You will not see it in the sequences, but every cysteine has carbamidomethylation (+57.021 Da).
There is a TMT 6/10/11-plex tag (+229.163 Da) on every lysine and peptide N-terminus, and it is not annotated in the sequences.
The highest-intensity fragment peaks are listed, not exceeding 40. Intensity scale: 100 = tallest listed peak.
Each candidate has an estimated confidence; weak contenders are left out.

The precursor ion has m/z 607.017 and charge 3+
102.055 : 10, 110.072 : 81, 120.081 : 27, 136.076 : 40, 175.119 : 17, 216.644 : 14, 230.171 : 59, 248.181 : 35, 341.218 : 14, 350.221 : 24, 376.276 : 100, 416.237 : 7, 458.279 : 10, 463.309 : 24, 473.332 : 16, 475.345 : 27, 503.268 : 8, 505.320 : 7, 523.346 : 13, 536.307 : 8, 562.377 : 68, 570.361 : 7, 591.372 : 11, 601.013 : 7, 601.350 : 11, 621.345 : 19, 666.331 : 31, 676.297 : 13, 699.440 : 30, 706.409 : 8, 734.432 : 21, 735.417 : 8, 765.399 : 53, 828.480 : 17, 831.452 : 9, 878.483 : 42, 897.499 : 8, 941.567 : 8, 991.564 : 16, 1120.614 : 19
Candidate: ADSYVLLEHSVK, 0.99
PTMs: only the fixed ones; Molecular formula: C77[13C]8H137N17[15N]2O24; Intensity explained: 71%; Bond coverage: 10 of 11; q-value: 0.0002; From protein: Anaphase-promoting complex subunit 5 (Anapc5, A1L1K3); Protein positions: 340-351; Taxon: Rattus norvegicus; Order not shown by the fragments: A1-D2
Ion assignments:
- y1, 376.276
- y2, 475.345
- y3, 562.377
- y4, 699.440
- y4++, 350.221
- y5, 828.480
- y6, 941.567
- b2, 416.237
- b3, 503.268
- b4, 666.331
- b5, 765.399
- b6, 878.483
- b7, 991.564
- b8, 1120.614
- y4-H2O++, 341.218
- prec-H2O+++, 601.013
- immonium E, 102.055
- immonium H, 110.072
- immonium Y, 136.076
- cleaved tag, 230.171
- prec-H2O+++ iso1, 601.350

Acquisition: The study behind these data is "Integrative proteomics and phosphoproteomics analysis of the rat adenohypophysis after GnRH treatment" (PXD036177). Sample species: Rattus norvegicus. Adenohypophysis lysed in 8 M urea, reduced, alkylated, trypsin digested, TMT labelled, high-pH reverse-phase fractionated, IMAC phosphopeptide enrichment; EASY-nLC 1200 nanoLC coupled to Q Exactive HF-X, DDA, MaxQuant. Sample details: material: adenohypophysis; multiplexed conditions: negative control and GnRH (gonadorelin) treated. The sample was digested using trypsin. The experiment used HCD for fragmentation.